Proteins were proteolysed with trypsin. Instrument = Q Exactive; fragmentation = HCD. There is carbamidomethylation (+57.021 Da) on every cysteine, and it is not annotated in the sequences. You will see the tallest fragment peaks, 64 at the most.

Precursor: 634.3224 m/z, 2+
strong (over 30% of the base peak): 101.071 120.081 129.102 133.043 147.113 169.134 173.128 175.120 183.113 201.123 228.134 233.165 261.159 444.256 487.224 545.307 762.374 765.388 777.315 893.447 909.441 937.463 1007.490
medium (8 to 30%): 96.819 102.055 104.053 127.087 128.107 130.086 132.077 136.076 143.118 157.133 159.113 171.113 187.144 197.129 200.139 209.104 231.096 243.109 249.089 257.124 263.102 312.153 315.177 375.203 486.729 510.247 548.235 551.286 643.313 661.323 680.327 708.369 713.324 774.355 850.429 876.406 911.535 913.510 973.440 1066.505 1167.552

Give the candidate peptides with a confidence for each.
- FLNQGYTPTAR: high

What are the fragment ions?
101.071 (imm(Q)), 120.081 (imm(F)), 136.076 (imm(Y)), 175.120 (y1+), 233.165 (a2+), 261.159 (b2+), 375.203 (b3+), 444.256 (y4+), 545.307 (y5+), 708.369 (y6+), 765.388 (y7+), 893.447 (y8+), 1007.490 (y9+)

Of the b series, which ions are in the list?
b2 and b3.

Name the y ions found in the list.
y1, y4, y5, y6, y7, y8 and y9.